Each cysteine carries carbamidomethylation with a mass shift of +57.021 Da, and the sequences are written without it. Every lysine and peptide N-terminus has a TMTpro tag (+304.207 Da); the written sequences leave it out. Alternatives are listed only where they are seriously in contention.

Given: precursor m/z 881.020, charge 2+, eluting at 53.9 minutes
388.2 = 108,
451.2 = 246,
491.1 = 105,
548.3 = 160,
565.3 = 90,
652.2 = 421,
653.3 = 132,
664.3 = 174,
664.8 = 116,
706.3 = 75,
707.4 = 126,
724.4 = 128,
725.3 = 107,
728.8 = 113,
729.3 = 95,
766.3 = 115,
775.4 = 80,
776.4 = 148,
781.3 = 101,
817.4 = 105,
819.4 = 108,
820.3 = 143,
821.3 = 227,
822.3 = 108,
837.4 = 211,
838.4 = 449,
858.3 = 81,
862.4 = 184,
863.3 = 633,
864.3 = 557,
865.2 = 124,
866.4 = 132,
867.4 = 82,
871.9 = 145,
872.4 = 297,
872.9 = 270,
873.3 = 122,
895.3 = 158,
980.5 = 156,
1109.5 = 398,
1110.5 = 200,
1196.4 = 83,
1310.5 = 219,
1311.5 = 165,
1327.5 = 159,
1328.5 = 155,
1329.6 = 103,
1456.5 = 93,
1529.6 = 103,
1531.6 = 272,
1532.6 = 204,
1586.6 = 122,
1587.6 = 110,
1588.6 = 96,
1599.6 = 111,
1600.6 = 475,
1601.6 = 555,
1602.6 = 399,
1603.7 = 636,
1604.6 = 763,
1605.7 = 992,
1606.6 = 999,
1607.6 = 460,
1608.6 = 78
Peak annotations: [(451.2, "y1 +K"), (565.3, "y2 +N"), (652.2, "y3 +S"), (781.3, "y4 +E"), (895.3, "y5 +N"), (1327.5, "y6 +K"), (664.3, "y6^2+"), (866.4, "b2 +EK"), (980.5, "b3 +N"), (1109.5, "b4 +E"), (1196.4, "b5 +S"), (1310.5, "b6 +N"), (548.3, "y2-NH3"), (838.4, "a2"), (871.9, "p-H2O^2+"), (653.3, "y3 iso1"), (867.4, "b2 iso1"), (1110.5, "b4 iso1"), (1311.5, "b6 iso1"), (1328.5, "y6 iso1")]
Top hit: EKNESNK
Estimated confidence: 0.98
Alternatives: -
PTMs: only the fixed ones
Calculated monoisotopic mass: 1760.0250 Da
Intensity explained: 26%
Bond coverage: 6 of 6
Source protein: FACT complex subunit SPT16 (SUPT16H, Q9Y5B9)
Position in protein: 109-115
Taxon: Homo sapiens
Neutral mass: 1760.025 Da
Order not shown by the fragments: none

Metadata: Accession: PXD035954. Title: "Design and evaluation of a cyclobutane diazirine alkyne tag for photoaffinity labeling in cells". Biological source: Homo sapiens. The digesting enzyme was trypsin. Run on Orbitrap Fusion Lumos, fragmented with CID. Fragment masses are of low resolution, good to about 0.5 m/z.